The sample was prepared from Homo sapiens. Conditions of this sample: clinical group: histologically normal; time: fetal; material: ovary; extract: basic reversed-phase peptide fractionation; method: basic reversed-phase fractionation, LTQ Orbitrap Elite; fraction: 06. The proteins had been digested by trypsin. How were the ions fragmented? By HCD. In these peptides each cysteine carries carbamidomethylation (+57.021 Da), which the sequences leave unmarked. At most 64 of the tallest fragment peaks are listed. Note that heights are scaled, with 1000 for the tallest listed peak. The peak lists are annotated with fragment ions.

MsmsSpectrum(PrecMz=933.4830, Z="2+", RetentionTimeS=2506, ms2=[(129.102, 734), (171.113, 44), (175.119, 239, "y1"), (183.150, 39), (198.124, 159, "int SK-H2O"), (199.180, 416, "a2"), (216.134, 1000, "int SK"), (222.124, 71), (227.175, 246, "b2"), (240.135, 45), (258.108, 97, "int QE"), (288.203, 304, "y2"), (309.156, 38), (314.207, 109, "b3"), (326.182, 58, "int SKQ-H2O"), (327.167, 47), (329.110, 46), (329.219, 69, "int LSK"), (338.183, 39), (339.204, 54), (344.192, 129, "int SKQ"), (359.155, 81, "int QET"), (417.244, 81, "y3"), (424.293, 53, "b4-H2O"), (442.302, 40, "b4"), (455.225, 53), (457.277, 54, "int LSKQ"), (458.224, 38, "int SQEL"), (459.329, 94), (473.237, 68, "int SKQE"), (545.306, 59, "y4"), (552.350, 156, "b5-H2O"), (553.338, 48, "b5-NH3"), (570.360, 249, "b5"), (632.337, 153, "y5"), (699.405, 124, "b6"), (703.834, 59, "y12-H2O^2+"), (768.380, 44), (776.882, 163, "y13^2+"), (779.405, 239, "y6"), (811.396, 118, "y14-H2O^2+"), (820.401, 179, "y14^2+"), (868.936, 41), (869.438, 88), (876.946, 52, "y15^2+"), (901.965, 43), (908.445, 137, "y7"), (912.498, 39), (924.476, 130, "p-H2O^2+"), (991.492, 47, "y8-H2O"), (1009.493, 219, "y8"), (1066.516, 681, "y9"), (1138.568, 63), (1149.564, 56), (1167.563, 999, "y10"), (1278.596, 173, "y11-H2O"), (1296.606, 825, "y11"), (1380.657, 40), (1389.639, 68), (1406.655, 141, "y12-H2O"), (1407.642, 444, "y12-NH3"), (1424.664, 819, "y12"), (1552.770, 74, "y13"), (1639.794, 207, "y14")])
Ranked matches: {"LLSKQETGTEFSQELR": "99%"}
PTMs: none; Formula: C80H132N22O29; Precursor mass error: -0.9 ppm; Bonds covered: 15 of 15; Protein: IQ calmodulin-binding motif-containing protein 1 (IQCB1, Q15051); Taxon: Homo sapiens; Precursor neutral mass: 1864.951 Da